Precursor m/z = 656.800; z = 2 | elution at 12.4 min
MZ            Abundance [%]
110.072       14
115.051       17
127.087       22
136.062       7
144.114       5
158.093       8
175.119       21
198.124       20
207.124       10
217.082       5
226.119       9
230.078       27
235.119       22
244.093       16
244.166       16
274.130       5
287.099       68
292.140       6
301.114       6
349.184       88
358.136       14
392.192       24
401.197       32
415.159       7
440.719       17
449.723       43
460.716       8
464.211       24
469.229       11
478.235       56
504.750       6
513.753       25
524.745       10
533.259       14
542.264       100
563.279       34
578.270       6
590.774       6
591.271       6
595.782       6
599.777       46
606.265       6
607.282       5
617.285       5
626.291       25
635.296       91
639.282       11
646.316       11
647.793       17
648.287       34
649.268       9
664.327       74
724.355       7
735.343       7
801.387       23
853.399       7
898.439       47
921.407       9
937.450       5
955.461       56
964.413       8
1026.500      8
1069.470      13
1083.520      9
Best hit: [Carbamyl]-ADGAGPHTVDSSR [0.90]
Monoisotopic mass: 1311.5804 Da | Backbone bonds with an ion: 11 of 12 | Protein match: Heme-binding protein (NITINOP_2709, A0A0S4KT87) | Location: 90-102 | Residues whose order the peaks leave open: none
What each peak is: imm. H = 110.07 | b1 = 115.05 | y1-NH3 = 158.09 | y1 = 175.12 | int. PH-CO = 207.12 | int. AGP = 226.12 | b2 = 230.08 | int. PH = 235.12 | int. DGA = 244.09 | b3 = 287.10 | int. GPH = 292.14 | int. DGAG = 301.11 | y3 = 349.18 | b4 = 358.14 | y7-H2O++ = 392.19 | y7++ = 401.20 | b5 = 415.16 | y8-H2O++ = 440.72 | y8++ = 449.72 | y4 = 464.21 | y9-H2O++ = 469.23 | y9++ = 478.24 | y10-H2O++ = 504.75 | y10++ = 513.75 | y11-H2O++ = 533.26 | y11++ = 542.26 | y5 = 563.28 | y12-H2O++ = 590.77 | y12-H2O++ M+1 = 591.27 | y12++ = 599.78 | y6-H2O = 646.32 | parent-H2O++ = 647.79 | parent-NH3++ = 648.29 | b7 = 649.27 | y6 = 664.33 | y7 = 801.39 | y8 = 898.44 | y9-H2O = 937.45 | y9 = 955.46 | b10 = 964.41 | y10 = 1026.50 | y11 = 1083.52

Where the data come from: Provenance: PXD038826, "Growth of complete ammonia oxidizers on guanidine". Derived from Candidatus Nitrospira inopinata. Peptides were generated by digestion with trypsin. Data were collected with HCD fragmentation on Q Exactive HF.